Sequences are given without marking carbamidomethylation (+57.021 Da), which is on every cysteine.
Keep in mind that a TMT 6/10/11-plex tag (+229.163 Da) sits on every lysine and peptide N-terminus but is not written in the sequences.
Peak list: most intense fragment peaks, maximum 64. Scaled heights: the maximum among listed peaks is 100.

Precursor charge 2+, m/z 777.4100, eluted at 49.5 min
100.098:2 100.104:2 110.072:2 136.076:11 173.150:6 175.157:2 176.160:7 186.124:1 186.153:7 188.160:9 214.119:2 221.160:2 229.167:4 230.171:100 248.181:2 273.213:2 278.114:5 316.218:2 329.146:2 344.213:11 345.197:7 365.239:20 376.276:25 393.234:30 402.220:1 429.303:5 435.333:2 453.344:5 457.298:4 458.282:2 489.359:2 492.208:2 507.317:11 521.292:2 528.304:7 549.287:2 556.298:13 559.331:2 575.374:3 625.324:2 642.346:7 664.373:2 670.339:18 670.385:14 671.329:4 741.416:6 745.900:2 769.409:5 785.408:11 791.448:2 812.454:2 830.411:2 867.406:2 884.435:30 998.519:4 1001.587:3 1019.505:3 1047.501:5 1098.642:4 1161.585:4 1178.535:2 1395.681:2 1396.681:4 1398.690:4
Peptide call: YYNVDYMK (prob. 99%)
Mass error: +3.4 ppm | Matched intensity: 73% | Source protein: Myomesin-3 (Myom3, A2ABU4) | Protein's organism: Mus musculus | Neutral mass: 1552.805 Da | Stretches of unproven order: none
Peak annotations: {"136.076": "imm Y", "186.124": "int NV-CO", "214.119": "int NV", "230.171": "cleaved tag", "278.114": "int YN", "329.146": "int NVD", "365.239": "a1+", "376.276": "y1+", "393.234": "b1+", "492.208": "int YNVD", "507.317": "y2+", "528.304": "a2+", "556.298": "b2+", "642.346": "a3+", "670.339": "b3+", "670.385": "y3+", "741.416": "a4+", "769.409": "b4+", "785.408": "y4+", "867.406": "b5-NH3+", "884.435": "b5+", "998.519": "y6+", "1019.505": "a6+", "1047.501": "b6+", "1161.585": "y7+", "1178.535": "b7+"}
Apparently also in the isolation window: NLPPLTDAQK (2+), giving b2+ 457.298, y3+ 575.374, y5+ 791.448, y7+ 1001.587, y8+ 1098.642

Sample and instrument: The sample under study is from Mus musculus. The peptides come from proteins digested with trypsin. The mass spectrometer was Q Exactive HF.